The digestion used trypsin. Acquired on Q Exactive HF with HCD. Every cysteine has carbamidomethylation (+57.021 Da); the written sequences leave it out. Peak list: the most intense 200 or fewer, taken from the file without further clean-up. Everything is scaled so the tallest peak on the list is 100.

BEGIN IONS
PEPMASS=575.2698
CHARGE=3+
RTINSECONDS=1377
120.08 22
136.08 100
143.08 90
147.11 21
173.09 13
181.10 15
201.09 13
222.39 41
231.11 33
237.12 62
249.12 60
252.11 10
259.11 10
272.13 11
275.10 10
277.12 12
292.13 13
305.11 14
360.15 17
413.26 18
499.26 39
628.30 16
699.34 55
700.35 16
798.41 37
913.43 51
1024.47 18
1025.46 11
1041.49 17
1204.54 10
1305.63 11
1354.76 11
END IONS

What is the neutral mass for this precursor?
From (m/z − 1.00728) × 3 we get 1722.788 Da.

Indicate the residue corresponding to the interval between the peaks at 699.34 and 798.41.
The residue matching the gap of 99.07 is valine (V), residue mass 99.07.

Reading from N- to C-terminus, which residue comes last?
Lysine, i.e. K.

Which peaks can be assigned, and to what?
147.11 y1; 499.26 y4; 628.30 y5; 699.34 y6; 798.41 y7; 913.43 y8; 1041.49 y9; 1204.54 y10; 1305.63 y11; 143.08 b2; 272.13 b3; 173.09 y3-NH3++; 1024.47 y9-NH3; 201.09 int. AE; 231.11 int. FT-H2O; 249.12 int. FT; 252.11 int. HN; 259.11 int. EF-H2O; 277.12 int. EF; 292.13 int. YQ; 120.08 imm(F); 136.08 imm(Y); 700.35 y6 iso1; 1025.46 y9-NH3 iso1

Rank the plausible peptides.
1. AAEFTYQDVAEHNTK [99%]

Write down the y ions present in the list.
y1, y4, y5, y6, y7, y8, y9, y10 and y11.

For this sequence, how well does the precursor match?
The calculated m/z equals 575.2689; accordingly, the error equals +1.5 ppm.

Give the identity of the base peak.
mz=136.08; ion=imm(Y); description=the immonium ion of tyrosine